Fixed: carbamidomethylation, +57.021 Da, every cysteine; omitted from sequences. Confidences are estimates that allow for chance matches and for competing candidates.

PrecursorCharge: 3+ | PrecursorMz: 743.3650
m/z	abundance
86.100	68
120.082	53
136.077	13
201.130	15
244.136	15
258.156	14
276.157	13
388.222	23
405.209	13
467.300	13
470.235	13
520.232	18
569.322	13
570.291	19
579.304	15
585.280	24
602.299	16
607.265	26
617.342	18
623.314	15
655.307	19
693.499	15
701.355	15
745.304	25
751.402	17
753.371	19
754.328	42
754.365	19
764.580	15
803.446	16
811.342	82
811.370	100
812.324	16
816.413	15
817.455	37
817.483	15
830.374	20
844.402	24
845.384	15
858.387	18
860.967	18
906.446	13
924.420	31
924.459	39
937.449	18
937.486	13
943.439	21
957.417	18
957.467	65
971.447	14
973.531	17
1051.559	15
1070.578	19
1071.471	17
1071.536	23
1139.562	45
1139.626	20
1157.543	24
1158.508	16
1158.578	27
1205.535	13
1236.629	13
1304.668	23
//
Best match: VPPFQDCILSFLGFSDEEK
Posterior probability: 0.90
Other contenders: none found
Theoretical neutral mass: 2227.0507 Da
Explained intensity: 34%
Backbone bonds with an ion: 8 of 18
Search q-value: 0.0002
Protein: Protein ECT2 (ECT2, Q9H8V3)
Measured neutral mass: 2227.073 Da
Explained peaks:
86.10: imm L/I
120.08: imm F
276.16: y2
520.23: y4
569.32: b5
607.27: y5
745.30: PPFQDC internal
754.33: y6
811.34: y7
830.37: y14^2
924.42: y8
957.47: b8
1139.56: b10-H2O

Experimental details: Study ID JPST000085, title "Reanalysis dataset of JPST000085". The sample derives from Homo sapiens. Conditions of this sample: strain: 585A1 induced pluripotent stem cell line; material: cells. Protease: trypsin. Instrument for these spectra: TripleTOF 5600.